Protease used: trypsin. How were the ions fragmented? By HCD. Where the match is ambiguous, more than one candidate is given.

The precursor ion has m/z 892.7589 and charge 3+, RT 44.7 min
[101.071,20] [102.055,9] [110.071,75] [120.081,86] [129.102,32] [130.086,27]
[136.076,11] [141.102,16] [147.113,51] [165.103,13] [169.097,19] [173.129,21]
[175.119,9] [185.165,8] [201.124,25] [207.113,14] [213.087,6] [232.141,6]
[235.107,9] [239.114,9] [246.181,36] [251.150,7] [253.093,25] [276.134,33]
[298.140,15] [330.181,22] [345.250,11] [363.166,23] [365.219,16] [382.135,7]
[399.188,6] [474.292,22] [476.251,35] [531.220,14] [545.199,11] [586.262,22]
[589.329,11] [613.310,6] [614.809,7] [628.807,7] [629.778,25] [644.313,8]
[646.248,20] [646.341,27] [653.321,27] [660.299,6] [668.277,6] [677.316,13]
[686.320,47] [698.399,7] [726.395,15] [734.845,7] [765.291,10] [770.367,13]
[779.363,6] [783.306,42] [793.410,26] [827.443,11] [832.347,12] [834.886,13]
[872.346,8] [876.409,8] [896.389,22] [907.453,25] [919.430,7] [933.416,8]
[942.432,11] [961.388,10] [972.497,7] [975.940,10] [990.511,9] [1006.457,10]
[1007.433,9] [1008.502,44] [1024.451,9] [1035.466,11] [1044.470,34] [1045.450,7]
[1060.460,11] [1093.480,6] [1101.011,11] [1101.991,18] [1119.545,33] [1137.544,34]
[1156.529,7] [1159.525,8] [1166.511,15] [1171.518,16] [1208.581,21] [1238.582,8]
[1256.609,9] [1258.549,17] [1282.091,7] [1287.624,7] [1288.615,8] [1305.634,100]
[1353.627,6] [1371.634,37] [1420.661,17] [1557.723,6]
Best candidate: ISFQIHTYEHDPAETNFGDEVVK
Conf.: very strong
Explained intensity: 80%
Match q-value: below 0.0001
Matched peaks:
y12: 1305.634
Imm-F: 120.081
Imm-H: 110.071
y1: 147.113
b11 2+: 686.320
y9: 1008.502
b11: 1371.634
y2: 246.181
b4: 476.251
b18 2+: 1044.470
y10: 1137.544
b9: 1119.545
internal FQ: 276.134
y1-H2O: 129.102
y1-NH3: 130.086
y6: 646.341
y12 2+: 653.321
y7: 793.410
b2: 201.124
internal HD: 253.093
y8: 907.453
internal SFQ: 363.166
y4: 474.292
b3-H2O: 330.181
y11: 1208.581
y3 2+: 173.129
Imm-Q: 101.071
internal PA: 169.097
b19 2+: 1101.991
y13: 1420.661
internal PA-CO: 141.102
internal PAE: 298.140
b6: 726.395
b20 2+: 1166.511
internal SF-CO: 207.113
internal HTYE: 531.220
b14 2+: 834.886
b11-H2O 2+: 677.316
b13 2+: 770.367
internal YEHD: 545.199
y3: 345.250
b16 2+: 942.432
b18-H2O 2+: 1035.466
Imm-Y: 136.076
y19 2+: 1101.011
b7: 827.443
y17 2+: 975.940
internal HT: 239.114
internal SF: 235.107
Imm-E: 102.055
b10: 1256.609
b8: 990.511
y21 2+: 1238.582
y12-H2O 2+: 644.313
y12-NH3: 1288.615
b15-H2O 2+: 876.409
internal IH: 251.150
y22 2+: 1282.091
y20-NH3 2+: 1156.529
y12-H2O: 1287.624
b8-H2O: 972.497
internal EHD: 382.135
a6: 698.399
b12 2+: 734.845
b10 2+: 628.807
b19-NH3 2+: 1093.480
internal PAET: 399.188
internal PAETNF: 660.299
y14 2+: 779.363
y14: 1557.723
internal DP: 213.087
b11-H2O: 1353.627